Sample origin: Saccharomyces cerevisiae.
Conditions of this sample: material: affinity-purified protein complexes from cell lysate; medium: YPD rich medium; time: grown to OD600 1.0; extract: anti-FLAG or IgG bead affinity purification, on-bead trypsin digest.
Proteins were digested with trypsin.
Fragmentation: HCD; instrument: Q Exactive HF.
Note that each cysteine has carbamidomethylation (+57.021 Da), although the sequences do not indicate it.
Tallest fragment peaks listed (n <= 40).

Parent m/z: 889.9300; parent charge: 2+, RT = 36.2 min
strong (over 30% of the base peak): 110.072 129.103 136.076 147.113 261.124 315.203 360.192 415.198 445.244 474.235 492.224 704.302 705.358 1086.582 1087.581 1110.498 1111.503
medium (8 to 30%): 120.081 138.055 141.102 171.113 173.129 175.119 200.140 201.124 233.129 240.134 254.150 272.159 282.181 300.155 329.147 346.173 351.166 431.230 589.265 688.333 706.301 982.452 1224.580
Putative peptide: KATVDECVLADFDPAK
Est. probability: 0.60
Precursor neutral mass: 1777.845 Da
What each peak is:
147.113 y(1)
315.203 y(3)
200.140 b(2)
129.103 y(1)-H2O
201.124 y(2)-NH3
120.081 immonium F